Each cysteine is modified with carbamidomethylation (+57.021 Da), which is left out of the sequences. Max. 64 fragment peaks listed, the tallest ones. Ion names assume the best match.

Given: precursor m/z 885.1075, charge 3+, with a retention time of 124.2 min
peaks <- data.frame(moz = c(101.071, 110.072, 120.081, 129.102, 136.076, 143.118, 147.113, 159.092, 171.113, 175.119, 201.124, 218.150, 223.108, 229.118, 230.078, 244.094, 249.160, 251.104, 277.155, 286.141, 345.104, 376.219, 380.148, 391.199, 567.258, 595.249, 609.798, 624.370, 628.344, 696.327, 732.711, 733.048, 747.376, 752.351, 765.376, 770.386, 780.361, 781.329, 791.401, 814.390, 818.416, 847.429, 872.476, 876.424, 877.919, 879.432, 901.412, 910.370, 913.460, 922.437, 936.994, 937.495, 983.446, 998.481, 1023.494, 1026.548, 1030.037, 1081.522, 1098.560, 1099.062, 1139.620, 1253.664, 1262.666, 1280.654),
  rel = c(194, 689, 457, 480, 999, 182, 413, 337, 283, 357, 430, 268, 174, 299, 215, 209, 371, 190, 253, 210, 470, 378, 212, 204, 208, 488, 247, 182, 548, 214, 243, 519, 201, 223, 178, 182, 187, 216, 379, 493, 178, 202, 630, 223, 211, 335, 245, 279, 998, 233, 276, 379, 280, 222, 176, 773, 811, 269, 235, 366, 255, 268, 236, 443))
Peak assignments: 101.071: immonium Q, 110.072: immonium H, 129.102: y1-H2O, 136.076: immonium Y, 147.113: y1, 159.092: immonium W, 201.124: y2-NH3, 218.150: y2, 230.078: b2, 345.104: b3, 376.219: y4, 595.249: b5, 696.327: b11^2, 780.361: b13^2, 781.329: b6, 872.476: y17^2, 879.432: precursor-NH3^3, 901.412: b16^2, 910.370: b7, 936.994: y18^2, 937.495: y18^2 13C, 1030.037: y19^2, 1098.560: y20^2, 1099.062: y20^2 13C, 1262.666: y13
Ranking:
- DNDLHWEPIRDPAGGQYLTVSAAK (0.99)
Theoretical neutral mass: 2652.2932 Da | Error: +2.8 ppm | Explained intensity: 45% | Protein match: Nephronectin (NPNT, Q6UXI9) | Residues: 436-459 | Neutral mass: 2652.301 Da

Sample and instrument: This one is from Homo sapiens. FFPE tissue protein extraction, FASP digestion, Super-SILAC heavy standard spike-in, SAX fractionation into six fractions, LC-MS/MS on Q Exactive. Conditions of this sample: material: prostate tissue, formalin-fixed paraffin-embedded; method: Super-SILAC spike-in standard, SAX fractionation, Q Exactive; extract: whole cell protein extract, FASP digest. Digestion of the proteins employed trypsin. Fragmentation method: HCD.